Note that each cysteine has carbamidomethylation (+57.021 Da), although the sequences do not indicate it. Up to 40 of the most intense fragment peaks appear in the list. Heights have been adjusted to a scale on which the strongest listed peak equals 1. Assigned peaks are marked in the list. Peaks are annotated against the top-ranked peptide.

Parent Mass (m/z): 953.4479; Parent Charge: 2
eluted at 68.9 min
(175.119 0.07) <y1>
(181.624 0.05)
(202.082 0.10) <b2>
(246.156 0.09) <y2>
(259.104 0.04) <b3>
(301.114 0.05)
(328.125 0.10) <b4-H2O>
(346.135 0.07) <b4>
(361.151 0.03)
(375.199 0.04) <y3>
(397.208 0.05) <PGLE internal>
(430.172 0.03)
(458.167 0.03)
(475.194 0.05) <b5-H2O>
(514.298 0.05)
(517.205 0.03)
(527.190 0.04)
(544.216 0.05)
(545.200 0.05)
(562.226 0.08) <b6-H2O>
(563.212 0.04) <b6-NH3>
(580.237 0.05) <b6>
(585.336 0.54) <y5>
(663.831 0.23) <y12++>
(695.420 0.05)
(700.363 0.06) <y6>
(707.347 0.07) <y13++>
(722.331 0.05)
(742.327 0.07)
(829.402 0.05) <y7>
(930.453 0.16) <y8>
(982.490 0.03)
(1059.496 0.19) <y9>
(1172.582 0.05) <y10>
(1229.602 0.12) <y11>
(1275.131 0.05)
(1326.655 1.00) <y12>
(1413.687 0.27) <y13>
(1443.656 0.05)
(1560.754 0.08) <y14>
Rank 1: NSGSFSPGLETEDPLEAR (confidence 99%)
Modified residues: none | Theoretical neutral mass: 1904.8752 Da | Precursor error: +3.2 ppm | Matched intensity: 83% | Observed mass: 1904.881 Da | Stretches of unproven order: N1-S2, P14-L15

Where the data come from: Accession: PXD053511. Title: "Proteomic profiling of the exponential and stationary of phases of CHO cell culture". This sample is of Cricetulus griseus origin. Experimental condition: strain: CHO-K1GS (non-antibody producing); material: cell pellet; medium: CD FortiCHO with 4 mM L-glutamine; treatment: cycloheximide before harvest; dose: 100 µg/ml for 5 min; time: 96 h (exponential phase). The peptides come from proteins digested with trypsin. Note that the data were acquired on Orbitrap Eclipse with HCD fragmentation.